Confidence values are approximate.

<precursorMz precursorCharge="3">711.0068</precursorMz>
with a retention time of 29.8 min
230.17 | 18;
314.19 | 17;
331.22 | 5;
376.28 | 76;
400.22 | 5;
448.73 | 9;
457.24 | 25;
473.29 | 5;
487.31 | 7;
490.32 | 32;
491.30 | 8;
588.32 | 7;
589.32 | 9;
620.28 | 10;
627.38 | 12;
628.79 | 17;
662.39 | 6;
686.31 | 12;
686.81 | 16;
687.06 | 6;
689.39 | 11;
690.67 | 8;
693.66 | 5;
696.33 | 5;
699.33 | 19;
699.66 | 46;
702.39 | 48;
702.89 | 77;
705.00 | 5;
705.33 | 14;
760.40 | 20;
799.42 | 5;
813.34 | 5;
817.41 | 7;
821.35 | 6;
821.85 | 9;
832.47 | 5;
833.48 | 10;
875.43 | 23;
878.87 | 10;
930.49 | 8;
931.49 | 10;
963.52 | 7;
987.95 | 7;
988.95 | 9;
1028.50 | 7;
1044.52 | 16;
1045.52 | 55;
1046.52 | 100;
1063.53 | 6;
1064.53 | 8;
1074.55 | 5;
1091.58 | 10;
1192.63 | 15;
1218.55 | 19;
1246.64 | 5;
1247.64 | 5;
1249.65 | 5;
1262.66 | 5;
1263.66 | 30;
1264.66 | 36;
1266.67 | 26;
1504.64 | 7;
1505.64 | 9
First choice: [TMT6plex]-SGLGTDDNNDNGDHNK[TMT6plex] [0.99]
Mods: a TMT 6/10/11-plex tag on the N-terminus and a TMT 6/10/11-plex tag on K16; Chemical formula: C79[13C]8H137N25[15N]2O35; Monoisotopic mass: 2129.9979 Da; Bond coverage: 9 of 15; Source protein: Protein transport protein SEC31 (PF3D7_0214100, O96221); Residues: 686-701; Order not fixed by the main ion series: S1-L3, G4-D6, G12-D13
Marked peaks: 230.17 tag ion, 314.19 y3²⁺, 376.28 y1, 400.22 y5²⁺, 448.73 y6-NH3²⁺, 457.24 y6²⁺, 473.29 y2-NH3, 487.31 b3, 490.32 y2, 620.28 y9-NH3²⁺, 627.38 y3, 628.79 y9²⁺, 686.31 y10²⁺, 686.81 y10²⁺ 13C, 705.00 prec-H2O³⁺, 705.33 prec-NH3³⁺, 760.40 b6, 799.42 y5, 821.35 b14²⁺, 821.85 b14²⁺ 13C, 875.43 b7, 1028.50 y7, 1218.55 b10, 1504.64 b13, 1505.64 b13 13C

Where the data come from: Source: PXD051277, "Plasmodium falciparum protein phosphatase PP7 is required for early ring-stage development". Species: Plasmodium falciparum 3D7. The proteins had been digested by trypsin. Instrument: Orbitrap Eclipse (fragmentation by CID).